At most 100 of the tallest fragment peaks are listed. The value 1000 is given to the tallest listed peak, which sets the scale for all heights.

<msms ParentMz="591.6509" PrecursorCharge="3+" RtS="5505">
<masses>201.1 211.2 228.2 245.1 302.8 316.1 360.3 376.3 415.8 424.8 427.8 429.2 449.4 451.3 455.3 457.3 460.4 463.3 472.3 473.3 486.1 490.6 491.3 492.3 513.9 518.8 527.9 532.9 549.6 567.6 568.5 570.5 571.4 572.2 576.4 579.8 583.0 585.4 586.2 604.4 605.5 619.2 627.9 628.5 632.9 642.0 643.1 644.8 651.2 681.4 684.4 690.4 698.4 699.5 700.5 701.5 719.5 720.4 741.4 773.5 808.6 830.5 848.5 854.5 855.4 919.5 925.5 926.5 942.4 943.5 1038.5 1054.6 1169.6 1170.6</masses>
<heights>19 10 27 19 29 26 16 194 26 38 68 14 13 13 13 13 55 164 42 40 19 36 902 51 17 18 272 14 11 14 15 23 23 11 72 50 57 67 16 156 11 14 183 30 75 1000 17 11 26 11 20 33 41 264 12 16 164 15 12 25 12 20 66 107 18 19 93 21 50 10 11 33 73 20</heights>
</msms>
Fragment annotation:
| m/z | ion |
|---|---|
| 376.3 | y1 |
| 491.3 | y2 |
| 604.4 | y3 |
| 302.8 | y3++ |
| 719.5 | y4 |
| 848.5 | y5 |
| 424.8 | y5++ |
| 460.4 | y6++ |
| 773.5 | y12++ |
| 228.2 | b2 |
| 472.3 | b4 |
| 684.4 | b6 |
| 854.5 | b8 |
| 427.8 | b8++ |
| 925.5 | b9 |
| 463.3 | b9++ |
| 1054.6 | b10 |
| 527.9 | b10++ |
| 1169.6 | b11 |
| 585.4 | b11++ |
| 642.0 | b12++ |
| 699.5 | b13++ |
| 830.5 | y5-H2O |
| 576.4 | b11-H2O++ |
| 632.9 | b12-H2O++ |
| 690.4 | b13-H2O++ |
| 492.3 | y2 isotope |
| 605.5 | y3 isotope |
| 720.4 | y4 isotope |
| 855.4 | b8 isotope |
| 926.5 | b9 isotope |
| 1170.6 | b11 isotope |
Best hit: ARPFPDGLAEDIDK[TMT6plex]
Match confidence: 99%
Formula: C76[13C]4H126N19[15N]O25
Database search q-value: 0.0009
Source protein: Elongation factor 2 (EEF2, P13639)

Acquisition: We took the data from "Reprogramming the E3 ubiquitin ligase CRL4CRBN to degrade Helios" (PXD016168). Origin (species): Homo sapiens. Sample conditions: run type: fraction series; strain: Jurkat; material: cells; health: T-cell acute lymphoblastic leukemia cell line; time: 4 hours; tmt channels: vehicle (DMSO) x3, ALV1 1 µM, ALV2 1 µM; fraction: 24. Digestion: trypsin. Instrument: Orbitrap Fusion Lumos (fragmentation by CID). MS2 resolution: low (0.5 m/z tolerance).